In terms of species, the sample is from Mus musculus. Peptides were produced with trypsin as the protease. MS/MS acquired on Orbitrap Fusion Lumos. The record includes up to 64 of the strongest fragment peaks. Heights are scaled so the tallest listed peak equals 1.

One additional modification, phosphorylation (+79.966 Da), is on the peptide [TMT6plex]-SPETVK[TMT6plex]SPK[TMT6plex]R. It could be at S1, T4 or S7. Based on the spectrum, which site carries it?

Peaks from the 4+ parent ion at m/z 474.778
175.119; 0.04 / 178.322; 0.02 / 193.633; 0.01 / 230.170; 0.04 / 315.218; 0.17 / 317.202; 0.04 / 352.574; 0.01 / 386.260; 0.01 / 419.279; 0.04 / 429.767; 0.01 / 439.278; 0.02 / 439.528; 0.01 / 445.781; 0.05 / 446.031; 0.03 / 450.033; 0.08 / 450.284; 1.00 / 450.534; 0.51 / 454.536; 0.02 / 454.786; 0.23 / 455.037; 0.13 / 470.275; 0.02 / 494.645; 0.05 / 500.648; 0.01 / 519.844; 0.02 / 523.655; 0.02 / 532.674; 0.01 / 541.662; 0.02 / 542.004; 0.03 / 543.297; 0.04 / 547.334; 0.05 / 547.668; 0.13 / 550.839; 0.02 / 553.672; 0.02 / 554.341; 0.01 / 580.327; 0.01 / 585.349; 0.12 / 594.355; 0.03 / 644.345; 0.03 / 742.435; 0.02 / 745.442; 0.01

Site assignment: S7 ([TMT6plex]-SPETVK[TMT6plex]S[Phospho]PK[TMT6plex]R). The assignment to S7 agrees with b6²⁺ at 550.839 and b4 at 644.345, while the assignment to T4 does not. Judged by b1 at 317.202, b3 at 543.297 and b4 at 644.345, the fit is to S7 and not to S1.

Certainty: high
Ions assigned: {"450.284": "precursor-H3PO4⁴⁺", "450.534": "precursor-H3PO4⁴⁺ M+1", "315.218": "y3²⁺", "585.349": "b7-H3PO4²⁺", "230.170": "intact tag", "175.119": "y1", "543.297": "b3", "317.202": "b1", "644.345": "b4", "470.275": "precursor-H2O⁴⁺", "550.839": "b6²⁺", "386.260": "a2"}